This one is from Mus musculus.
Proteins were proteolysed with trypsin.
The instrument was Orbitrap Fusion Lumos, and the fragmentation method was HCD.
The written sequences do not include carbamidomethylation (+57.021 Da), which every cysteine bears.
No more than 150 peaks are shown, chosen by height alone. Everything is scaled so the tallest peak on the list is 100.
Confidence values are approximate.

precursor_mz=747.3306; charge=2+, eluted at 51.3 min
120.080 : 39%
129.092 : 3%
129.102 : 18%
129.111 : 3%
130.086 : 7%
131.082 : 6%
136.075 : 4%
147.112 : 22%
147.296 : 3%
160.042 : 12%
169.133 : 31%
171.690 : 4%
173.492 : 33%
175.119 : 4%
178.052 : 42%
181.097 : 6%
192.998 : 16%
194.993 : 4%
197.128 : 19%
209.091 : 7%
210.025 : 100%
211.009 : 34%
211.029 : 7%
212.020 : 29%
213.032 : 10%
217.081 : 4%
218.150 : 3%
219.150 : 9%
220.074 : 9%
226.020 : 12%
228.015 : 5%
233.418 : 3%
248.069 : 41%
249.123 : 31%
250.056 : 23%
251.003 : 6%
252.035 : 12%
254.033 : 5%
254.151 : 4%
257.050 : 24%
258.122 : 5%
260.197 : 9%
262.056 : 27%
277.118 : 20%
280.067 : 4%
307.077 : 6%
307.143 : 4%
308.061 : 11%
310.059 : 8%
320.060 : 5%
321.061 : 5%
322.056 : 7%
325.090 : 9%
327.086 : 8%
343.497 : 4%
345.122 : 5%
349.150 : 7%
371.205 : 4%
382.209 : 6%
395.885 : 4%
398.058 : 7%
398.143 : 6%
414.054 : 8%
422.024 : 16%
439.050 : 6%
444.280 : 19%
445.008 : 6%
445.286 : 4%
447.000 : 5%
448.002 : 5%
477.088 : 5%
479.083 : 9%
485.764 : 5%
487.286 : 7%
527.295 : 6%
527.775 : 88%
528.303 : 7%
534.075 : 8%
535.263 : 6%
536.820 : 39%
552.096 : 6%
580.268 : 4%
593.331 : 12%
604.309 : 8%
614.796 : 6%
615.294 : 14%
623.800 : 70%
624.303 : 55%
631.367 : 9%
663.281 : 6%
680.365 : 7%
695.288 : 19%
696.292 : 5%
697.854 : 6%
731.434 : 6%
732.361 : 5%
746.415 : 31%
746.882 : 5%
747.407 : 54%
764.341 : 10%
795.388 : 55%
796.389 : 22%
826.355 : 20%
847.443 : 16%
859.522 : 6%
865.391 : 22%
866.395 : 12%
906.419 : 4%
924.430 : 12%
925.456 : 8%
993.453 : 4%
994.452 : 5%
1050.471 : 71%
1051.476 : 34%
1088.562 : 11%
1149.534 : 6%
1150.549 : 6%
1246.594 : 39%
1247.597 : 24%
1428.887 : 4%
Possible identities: {"SCPVGQTCCPSLK": "99%"}
Chemical formula: C59H100N18O21S3 | Theoretical neutral mass: 1492.6473 Da | Precursor error: -0.4 ppm | Explained intensity: 30% | Backbone bonds with an ion: 10 of 12 | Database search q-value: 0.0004 | Protein: Progranulin (Grn, P28798) | Protein positions: 447-459 | Residues the ladder does not order: S1-C2, P10-S11
Identified fragments:
147.112  y1
260.197  y2
444.280  y4
604.309  y5
764.341  y6
865.391  y7
993.453  y8
1050.471  y9
1149.534  y10
1246.594  y11
623.800  y11^2
248.069  b2
345.122  b3
129.102  y1-H2O
130.086  y1-NH3
614.796  y11-H2O^2
615.294  y11-NH3^2
695.288  y12-NH3^2
220.074  a2
254.151  int(PVG)
382.209  int(PVGQ)
445.286  y4 isotope
624.303  y11^2 isotope
866.395  y7 isotope
994.452  y8 isotope
1051.476  y9 isotope
1247.597  y11 isotope